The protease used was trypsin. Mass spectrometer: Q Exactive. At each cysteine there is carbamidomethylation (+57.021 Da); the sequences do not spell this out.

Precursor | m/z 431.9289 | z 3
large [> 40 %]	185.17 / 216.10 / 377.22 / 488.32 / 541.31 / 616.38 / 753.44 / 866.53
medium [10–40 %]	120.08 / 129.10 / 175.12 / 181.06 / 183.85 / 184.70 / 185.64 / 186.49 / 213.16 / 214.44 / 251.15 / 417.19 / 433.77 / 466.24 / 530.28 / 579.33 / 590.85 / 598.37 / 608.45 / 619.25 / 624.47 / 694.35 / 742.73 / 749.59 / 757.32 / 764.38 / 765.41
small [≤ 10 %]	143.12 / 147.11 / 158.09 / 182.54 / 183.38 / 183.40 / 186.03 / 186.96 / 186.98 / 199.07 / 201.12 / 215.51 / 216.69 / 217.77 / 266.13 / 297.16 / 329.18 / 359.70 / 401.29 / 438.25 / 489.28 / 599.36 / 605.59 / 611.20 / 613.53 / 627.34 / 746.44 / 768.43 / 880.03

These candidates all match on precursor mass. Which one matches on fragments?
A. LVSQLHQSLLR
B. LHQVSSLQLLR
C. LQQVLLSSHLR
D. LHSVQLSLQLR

A: LVSQLHQSLLR.

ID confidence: 0.99
Ions assigned:
y1	175.12
y3	401.29
y4	488.32
y5	616.38
y6	753.44
y6++	377.22
y7	866.53
y7++	433.77
y9++	541.31
y10++	590.85
b2	213.16
y1-NH3	158.09
y5-H2O	598.37
y5-NH3	599.36
y8-NH3++	489.28
b8-H2O++	438.25
a2	185.17
internal SL	201.12
internal SQ	216.10
internal LH	251.15
internal HQ	266.13
internal SQL	329.18
internal SQLH	466.24